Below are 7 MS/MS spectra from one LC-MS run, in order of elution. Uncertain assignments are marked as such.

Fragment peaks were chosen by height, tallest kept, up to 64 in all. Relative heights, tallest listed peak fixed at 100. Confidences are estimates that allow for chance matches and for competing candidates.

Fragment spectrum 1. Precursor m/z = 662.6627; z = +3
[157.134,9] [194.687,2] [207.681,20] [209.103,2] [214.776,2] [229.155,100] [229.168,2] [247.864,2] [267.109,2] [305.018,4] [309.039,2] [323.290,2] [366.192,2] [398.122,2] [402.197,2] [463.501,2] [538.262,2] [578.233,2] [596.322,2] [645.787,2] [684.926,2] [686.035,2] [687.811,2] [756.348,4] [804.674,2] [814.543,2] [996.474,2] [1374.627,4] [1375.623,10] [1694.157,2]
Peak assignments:
mz,ion
229.155,y2
538.262,b5
1374.627,b13
756.348,b14^2
157.134,a2
209.103,int AH
267.109,int HE
Plausible peptides:
  AISHEHSPSDLEAHFVPL - about even

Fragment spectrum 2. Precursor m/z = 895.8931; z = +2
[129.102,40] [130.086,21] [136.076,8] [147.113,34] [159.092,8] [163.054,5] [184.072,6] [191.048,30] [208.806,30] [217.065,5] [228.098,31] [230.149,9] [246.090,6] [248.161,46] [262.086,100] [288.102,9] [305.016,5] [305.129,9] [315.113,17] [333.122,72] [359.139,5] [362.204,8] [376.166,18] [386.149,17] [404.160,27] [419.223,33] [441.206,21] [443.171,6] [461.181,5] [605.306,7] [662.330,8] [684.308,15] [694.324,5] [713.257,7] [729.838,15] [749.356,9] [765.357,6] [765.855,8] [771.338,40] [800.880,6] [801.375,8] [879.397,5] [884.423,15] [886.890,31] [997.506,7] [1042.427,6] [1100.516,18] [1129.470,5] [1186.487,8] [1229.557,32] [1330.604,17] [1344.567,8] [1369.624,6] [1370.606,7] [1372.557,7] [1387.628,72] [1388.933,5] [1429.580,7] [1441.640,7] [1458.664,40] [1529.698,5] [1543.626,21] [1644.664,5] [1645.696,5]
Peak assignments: no assignments
Plausible peptides: none found

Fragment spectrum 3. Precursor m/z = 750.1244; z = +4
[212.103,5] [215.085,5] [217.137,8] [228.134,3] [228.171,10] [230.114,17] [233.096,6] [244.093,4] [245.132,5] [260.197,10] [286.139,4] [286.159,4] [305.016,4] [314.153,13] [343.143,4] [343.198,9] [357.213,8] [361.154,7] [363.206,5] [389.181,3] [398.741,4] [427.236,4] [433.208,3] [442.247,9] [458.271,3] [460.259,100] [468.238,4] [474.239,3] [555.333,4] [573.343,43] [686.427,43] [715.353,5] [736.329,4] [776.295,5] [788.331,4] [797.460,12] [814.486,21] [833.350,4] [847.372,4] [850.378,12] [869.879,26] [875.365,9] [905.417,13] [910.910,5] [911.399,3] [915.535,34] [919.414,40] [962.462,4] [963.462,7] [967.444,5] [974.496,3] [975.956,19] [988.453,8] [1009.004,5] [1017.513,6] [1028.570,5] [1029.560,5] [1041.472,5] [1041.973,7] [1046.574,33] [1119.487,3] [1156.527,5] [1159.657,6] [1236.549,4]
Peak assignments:
mz,ion
260.197,y2
363.206,y3
460.259,y4
573.343,y5
686.427,y6
814.486,y7
915.535,y8
458.271,y8^2
1046.574,y9
1159.657,y10
1017.513,y18^2
228.171,b2
357.213,b3
736.329,b6
850.378,b7
963.462,b8
1236.549,b11
869.879,b15^2
919.414,b16^2
975.956,b17^2
1041.472,b18^2
442.247,y4-18
797.460,y7-17
1028.570,y9-18
1009.004,y18-17^2
833.350,b7-17
967.444,b17-17^2
212.103,int TQ-18
215.085,int MT-18
217.137,int IM-28
228.134,int NL
230.114,int TQ
233.096,int MT
244.093,int EN
245.132,int IM
314.153,int LPC
343.143,int MTQ-18
343.198,int TQI
361.154,int MTQ
427.236,int ILPC
474.239,int IMTQ
1041.973,b18^2 M+1
Plausible peptides:
  VKEFCENLSADCRENVIMTQILPCIK via the M+1 peak - almost certain
Modified residues: none | Calculated mass: 2995.4639 Da | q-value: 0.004

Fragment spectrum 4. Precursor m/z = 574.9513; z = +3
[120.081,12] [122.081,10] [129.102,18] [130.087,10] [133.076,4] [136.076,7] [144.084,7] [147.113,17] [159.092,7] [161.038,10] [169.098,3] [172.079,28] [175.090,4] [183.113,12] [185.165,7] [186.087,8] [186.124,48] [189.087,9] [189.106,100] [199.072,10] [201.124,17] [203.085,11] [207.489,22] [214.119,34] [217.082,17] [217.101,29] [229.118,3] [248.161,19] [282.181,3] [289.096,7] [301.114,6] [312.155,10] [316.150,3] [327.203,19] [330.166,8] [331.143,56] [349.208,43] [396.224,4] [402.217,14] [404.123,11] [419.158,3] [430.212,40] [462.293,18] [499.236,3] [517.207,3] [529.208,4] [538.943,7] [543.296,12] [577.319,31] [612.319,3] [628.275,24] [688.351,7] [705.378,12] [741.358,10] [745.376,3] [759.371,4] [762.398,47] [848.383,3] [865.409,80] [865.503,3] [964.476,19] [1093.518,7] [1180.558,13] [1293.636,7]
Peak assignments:
mz,ion
147.113,y1
248.161,y2
349.208,y3
462.293,y4
577.319,y5
705.378,y6
762.398,y7
865.409,y8
964.476,y9
1093.518,y10
1180.558,y11
1293.636,y12
217.101,b2
331.143,b3
430.212,b4
543.296,b5
759.371,b7
129.102,y1-18
130.087,y1-17
688.351,y6-17
745.376,y7-17
848.383,y8-17
612.319,b6-18
741.358,b7-18
189.106,a2
402.217,a4
161.038,int CG
175.090,int VC-28
183.113,int LS-18
186.087,int GQ
186.124,int NV-28
189.087,int SE-28
199.072,int SE-18
201.124,int LS
203.085,int VC
214.119,int NV
217.082,int SE
229.118,int EV
289.096,int CGQ
301.114,int GQD
312.155,int LSE-18
316.150,int SEV
327.203,int INV
330.166,int LSE
404.123,int CGQD
419.158,int SEVC
Plausible peptides:
  CINVLSEVCGQDITTK - almost certain
Modified residues: none | Calculated mass: 1721.8328 Da | Precursor mass error: -0.4 ppm | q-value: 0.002 | Specificity: one end was not made by the enzyme

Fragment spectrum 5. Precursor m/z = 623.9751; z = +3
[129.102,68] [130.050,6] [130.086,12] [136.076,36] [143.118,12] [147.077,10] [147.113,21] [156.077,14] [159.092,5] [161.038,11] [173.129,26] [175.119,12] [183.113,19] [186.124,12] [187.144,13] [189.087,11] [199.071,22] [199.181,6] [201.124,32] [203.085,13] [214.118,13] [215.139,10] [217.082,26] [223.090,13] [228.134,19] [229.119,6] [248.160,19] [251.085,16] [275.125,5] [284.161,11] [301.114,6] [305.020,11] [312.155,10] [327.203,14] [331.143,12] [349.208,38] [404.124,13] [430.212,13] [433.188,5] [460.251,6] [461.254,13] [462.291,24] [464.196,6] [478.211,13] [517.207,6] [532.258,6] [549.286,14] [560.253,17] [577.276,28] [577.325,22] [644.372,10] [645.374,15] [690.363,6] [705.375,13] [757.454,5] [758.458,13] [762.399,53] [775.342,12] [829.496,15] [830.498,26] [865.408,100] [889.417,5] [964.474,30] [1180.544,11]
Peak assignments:
mz,ion
147.113,y1
248.160,y2
349.208,y3
462.291,y4
577.325,y5
705.375,y6
762.399,y7
865.408,y8
964.474,y9
1180.544,y11
251.085,b2
478.211,b4
577.276,b5
690.363,b6
129.102,y1-18
130.086,y1-17
560.253,b5-17
889.417,b8-17
223.090,a2
549.286,a5
161.038,int CG
173.129,int LS-28
183.113,int LS-18
186.124,int NV-28
187.144,int IT-28
189.087,int SE-28
199.071,int SE-18
201.124,int LS
203.085,int VC
214.118,int NV
215.139,int IT
217.082,int SE
228.134,int IN
229.119,int EV
301.114,int GQD
327.203,int INV
331.143,int CIN
404.124,int CGQD
430.212,int CINV
Plausible peptides:
  FCINVLSEVCGQDITTK - almost certain
Modified residues: none | Calculated mass: 1868.9012 Da | Precursor mass error: +1.2 ppm | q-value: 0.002 | Specificity: one end was not made by the enzyme

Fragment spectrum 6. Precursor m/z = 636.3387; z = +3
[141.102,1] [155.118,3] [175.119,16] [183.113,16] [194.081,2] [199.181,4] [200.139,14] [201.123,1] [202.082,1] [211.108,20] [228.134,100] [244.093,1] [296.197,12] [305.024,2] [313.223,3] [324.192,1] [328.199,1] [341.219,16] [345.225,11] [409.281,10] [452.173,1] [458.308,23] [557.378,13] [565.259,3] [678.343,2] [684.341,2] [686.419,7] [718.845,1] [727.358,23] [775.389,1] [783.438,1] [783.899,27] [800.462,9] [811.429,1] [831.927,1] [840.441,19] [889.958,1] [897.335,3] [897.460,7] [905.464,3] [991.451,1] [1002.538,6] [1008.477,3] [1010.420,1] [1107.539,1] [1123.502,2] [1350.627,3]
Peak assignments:
mz,ion
175.119,y1
345.225,y3
458.308,y4
557.378,y5
686.419,y6
800.462,y7
1002.538,y9
727.358,y13^2
783.899,y14^2
840.441,y15^2
897.460,y16^2
228.134,b2
341.219,b3
905.464,b8
1008.477,b9
1107.539,b10
1350.627,b12
328.199,y3-17
783.438,y7-17
718.845,y13-17^2
775.389,y14-17^2
831.927,y15-17^2
211.108,b2-17
324.192,b3-17
991.451,b9-17
200.139,a2
313.223,a3
183.113,int IS-18
201.123,int IS
202.082,int SN
244.093,int NE
452.173,int SNLD(+21.98)
Plausible peptides:
  LNIISNLDCVNEVIGIR, carrying a sodium ion in place of a proton (+21.982 Da) at an undetermined site - highly likely

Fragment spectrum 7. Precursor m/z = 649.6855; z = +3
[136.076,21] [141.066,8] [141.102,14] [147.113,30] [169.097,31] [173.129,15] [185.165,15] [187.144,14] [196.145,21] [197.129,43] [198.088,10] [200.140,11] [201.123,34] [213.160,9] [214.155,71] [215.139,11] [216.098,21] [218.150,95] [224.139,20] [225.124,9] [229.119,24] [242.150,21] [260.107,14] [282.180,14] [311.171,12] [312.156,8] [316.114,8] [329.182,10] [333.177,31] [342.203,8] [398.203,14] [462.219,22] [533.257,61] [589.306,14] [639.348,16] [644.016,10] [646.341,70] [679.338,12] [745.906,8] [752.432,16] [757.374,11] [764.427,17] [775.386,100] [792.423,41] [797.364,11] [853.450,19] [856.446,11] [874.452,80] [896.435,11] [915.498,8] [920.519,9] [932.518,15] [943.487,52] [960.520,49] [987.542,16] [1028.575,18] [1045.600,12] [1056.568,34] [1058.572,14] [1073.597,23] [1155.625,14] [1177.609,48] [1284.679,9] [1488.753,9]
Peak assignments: no assignments
Plausible peptides: none found

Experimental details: Organism: Mus musculus. Conditions of this sample: material: recombinant PPP2R1A protein; treatment: 893-diazirine UV crosslinking; dose: 10 µM probe. The protein sample was treated with trypsin for digestion. Instrument = Q Exactive HF; fragmentation = HCD.